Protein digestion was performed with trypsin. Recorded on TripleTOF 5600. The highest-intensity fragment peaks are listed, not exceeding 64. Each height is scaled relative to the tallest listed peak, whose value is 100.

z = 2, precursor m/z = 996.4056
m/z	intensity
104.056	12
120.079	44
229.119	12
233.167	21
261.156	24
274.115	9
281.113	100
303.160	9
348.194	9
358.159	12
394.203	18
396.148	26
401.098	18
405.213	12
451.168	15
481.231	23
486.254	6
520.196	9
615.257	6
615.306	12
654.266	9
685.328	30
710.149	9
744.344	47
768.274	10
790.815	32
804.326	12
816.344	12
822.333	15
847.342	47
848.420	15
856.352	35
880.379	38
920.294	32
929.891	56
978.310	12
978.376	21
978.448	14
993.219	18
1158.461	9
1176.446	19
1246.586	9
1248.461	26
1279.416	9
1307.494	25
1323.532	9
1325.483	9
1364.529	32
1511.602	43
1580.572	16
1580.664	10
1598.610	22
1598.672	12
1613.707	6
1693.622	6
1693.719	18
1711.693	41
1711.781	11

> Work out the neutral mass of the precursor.
It comes to 1990.797 Da, via (m/z − 1.00728) × 2.

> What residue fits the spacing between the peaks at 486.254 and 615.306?
Peak-to-peak difference 129.052; matches glutamate (E), residue mass 129.043.

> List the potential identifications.
VEEKEESDDDMGFSLFD (very high, 99%)

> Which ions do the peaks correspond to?
imm F at 120.079, b2 at 229.119, y2 at 281.113, int FSL at 348.194, b3 at 358.159, y3 at 394.203, int GFSL at 405.213, int DMGF at 451.168, y4 at 481.231, b4 at 486.254, b5 at 615.306, y6 at 685.328, b6 at 744.344, b14-H2O 2+ at 790.815, y7 at 816.344, b15-H2O 2+ at 847.342, b15 2+ at 856.352, b16 2+ at 929.891, b10-H2O at 1158.461, b10 at 1176.446, y11 at 1248.461, b11 at 1307.494, b12 at 1364.529, b13 at 1511.602, b14 at 1598.610, b15-H2O at 1693.719, b15 at 1711.693

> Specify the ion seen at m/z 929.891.
The identity of the m/z 929.891 peak is b16 2+: the first 16 residues (VEEKEESDDDMGFSLF), charge 2+.

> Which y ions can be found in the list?
y2, y3, y4, y6, y7 and y11.

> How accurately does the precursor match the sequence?
The calculated m/z comes out at 996.4068, for an error of -1.2 ppm.

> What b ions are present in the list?
b2, b3, b4, b5, b6, b10, b11, b12, b13, b14, b15 and b16.